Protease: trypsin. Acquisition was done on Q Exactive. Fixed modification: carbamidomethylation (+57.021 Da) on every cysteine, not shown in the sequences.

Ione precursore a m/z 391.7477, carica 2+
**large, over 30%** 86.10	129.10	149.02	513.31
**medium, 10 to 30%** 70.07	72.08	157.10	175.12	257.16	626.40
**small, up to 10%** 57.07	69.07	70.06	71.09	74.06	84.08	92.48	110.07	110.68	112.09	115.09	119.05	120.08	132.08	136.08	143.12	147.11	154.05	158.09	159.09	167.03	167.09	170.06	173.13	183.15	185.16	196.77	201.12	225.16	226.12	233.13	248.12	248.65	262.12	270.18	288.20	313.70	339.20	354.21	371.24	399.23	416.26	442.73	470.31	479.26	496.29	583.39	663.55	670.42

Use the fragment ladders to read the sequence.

The uncharged mass of the precursor at m/z 391.7477 (2+) is 781.481 Da.

y ladder from the C-terminus, baseline water + proton = 19.018:
y1 175.12: +156.10 = R
y2 288.20: +113.08 = L/I
y3 416.26: +128.06 = Q
y4 513.31: +97.05 = P
y5 626.40: +113.09 = L/I
What is left from the last y ion to MH+: 156.09 = possibly R, or G + V (order not shown)

Take a proton (1.007) as the start and read the b series from the N-terminus:
b(n) 157.10: +156.09 = possibly R, or G + V (order not shown)
b(n) 270.18: +113.08 = L/I

Reading, N- to C-terminus: <gap 156.09>LPQLR (unresolved stretches are given as masses). Mass does not tell L from I, so L stands for either.

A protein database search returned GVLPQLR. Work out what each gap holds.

- GV: calculated 156.090, observed 156.09
The whole peptide comes to 781.481 Da, against 781.481 measured.

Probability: 0.99
Peak identities: L/I immonium at 86.10 | y4 at 513.31 | a2 at 129.10 | y4^2 at 257.16 | V immonium at 72.08 | b2 at 157.10 | P immonium at 70.07 | y5 at 626.40 | y1 at 175.12 | y3 at 416.26 | internal PQ at 226.12 | y2 at 288.20 | y4-NH3 at 496.29 | internal LPQ at 339.20 | y5^2 at 313.70 | y1-NH3 at 158.09 | y4-NH3^2 at 248.65 | y3-NH3 at 399.23 | b3 at 270.18 | R-NH3 immonium at 112.09
Likely interfering peptide: LSIVPVR, charge 2, m/z 392.26; its peaks: b2 at 201.12 | y3 at 371.24 | y4 at 470.31 | y5 at 583.39 | y6 at 670.42